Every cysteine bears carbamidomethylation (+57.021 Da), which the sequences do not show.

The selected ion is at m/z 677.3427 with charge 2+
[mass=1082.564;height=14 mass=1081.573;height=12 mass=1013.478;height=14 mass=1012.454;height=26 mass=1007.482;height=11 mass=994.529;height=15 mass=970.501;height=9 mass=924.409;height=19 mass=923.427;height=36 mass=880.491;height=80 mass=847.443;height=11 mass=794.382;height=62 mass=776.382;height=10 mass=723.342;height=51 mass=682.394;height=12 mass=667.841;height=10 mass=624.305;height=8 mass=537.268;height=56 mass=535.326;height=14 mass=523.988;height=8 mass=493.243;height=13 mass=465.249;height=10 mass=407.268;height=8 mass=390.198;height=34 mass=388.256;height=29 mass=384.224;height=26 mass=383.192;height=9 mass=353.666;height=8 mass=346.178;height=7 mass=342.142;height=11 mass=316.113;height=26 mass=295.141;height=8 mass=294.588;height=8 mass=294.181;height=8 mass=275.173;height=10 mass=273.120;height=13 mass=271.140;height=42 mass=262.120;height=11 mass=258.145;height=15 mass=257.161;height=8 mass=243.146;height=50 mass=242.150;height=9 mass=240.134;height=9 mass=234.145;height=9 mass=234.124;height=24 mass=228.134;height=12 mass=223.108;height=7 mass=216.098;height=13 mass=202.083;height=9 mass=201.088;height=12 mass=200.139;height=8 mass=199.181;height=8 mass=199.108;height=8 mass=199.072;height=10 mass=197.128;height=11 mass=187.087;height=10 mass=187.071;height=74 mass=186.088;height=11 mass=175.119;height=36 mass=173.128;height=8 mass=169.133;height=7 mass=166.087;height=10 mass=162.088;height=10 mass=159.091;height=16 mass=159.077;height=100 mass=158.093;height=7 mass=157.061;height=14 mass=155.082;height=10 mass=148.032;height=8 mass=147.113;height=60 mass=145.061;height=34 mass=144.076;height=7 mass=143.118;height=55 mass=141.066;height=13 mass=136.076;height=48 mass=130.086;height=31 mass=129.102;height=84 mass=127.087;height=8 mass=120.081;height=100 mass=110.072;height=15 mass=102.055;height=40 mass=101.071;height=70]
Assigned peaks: y1 (147.113), y2 (275.173), y3 (388.256), y4 (535.326), y5 (682.394), y7 (880.491), y8 (994.529), y9 (1081.573), b2 (145.061), b3 (273.120), y1-H2O (129.102), y1-NH3 (130.086), y2-H2O (257.161), y2-NH3 (258.145), b4-H2O (342.142), int PTF (346.178), int PTFF (493.243), Imm-Q (101.071), Imm-F (120.081)
Assignment: SGQSNPTFFLQK (prob. 99%)
Precursor mass error: -1.2 ppm; Intensity explained: 33%; Bonds covered: 9 of 11; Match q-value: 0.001

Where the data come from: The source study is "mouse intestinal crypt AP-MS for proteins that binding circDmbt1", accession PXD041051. The sample analysed here came from Mus musculus. Sample details: material: intestinal crypt protein extract; treatment: control RNA probe pull-down; extract: biotin RNA probe pull-down eluate. Cleaved with trypsin. Instrument: Q Exactive, HCD.